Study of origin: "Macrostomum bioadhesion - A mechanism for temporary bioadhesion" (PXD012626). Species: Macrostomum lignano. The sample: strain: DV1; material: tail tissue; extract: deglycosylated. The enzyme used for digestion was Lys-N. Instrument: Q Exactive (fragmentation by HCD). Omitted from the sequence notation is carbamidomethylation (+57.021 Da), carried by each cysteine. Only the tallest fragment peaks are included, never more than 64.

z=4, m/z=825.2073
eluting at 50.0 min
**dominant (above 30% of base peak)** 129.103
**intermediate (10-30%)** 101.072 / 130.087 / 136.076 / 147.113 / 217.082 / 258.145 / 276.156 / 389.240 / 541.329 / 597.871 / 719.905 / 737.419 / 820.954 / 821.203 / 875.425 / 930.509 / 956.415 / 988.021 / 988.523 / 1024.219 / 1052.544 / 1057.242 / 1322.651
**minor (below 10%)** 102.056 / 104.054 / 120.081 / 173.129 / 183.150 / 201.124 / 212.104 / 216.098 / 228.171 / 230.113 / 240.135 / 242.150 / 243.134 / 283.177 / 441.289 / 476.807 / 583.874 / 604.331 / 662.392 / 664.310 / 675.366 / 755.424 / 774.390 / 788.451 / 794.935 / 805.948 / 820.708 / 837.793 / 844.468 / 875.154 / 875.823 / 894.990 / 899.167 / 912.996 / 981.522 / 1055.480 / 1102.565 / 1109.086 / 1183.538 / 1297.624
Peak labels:
m/z 147.113: y1 +K
m/z 276.156: y2 +E
m/z 389.240: y3 +L
m/z 604.331: y5 +SQ
m/z 675.366: y6 +A
m/z 788.451: y7 +L
m/z 737.419: y13 2+
m/z 794.935: y14 2+ +D
m/z 844.468: y15 2+ +V
m/z 894.990: y16 2+ +T
m/z 930.509: y17 2+ +A
m/z 988.021: y18 2+ +D
m/z 1052.544: y19 2+ +E
m/z 1109.086: y20 2+ +L
m/z 981.522: y26 3+
m/z 1024.219: y27 3+ +K
m/z 1057.242: y28 3+ +V
m/z 228.171: b2 +KV
m/z 441.289: b7 2+
m/z 476.807: b8 2+ +A
m/z 541.329: b9 2+ +E
m/z 597.871: b10 2+ +L
m/z 662.392: b11 2+ +E
m/z 719.905: b12 2+ +D
m/z 755.424: b13 2+ +A
m/z 805.948: b14 2+ +T
m/z 912.996: b16 2+ +VD
m/z 875.154: b23 3+
m/z 129.103: y1-H2O
m/z 130.087: y1-NH3
m/z 258.145: y2-H2O
m/z 820.708: parent-H2O 4+
m/z 820.954: parent-NH3 4+
m/z 173.129: int TV-CO
m/z 201.124: int TV
m/z 216.098: int SQ
m/z 242.150: int LQ
m/z 243.134: int EL
m/z 101.072: immonium Q
m/z 102.056: immonium E
m/z 821.203: parent-NH3 4+ M+1
m/z 988.523: y18 2+ M+1
Call: KVKQRLQAELEDATVDLERSTVLASQLEK
Match confidence: high
PTMs: none | Formula: C141H245N41O49 | Calculated monoisotopic mass: 3296.7940 Da | Mass error: +1.9 ppm | Bond coverage: 19 of 28 | Observed mass: 3296.800 Da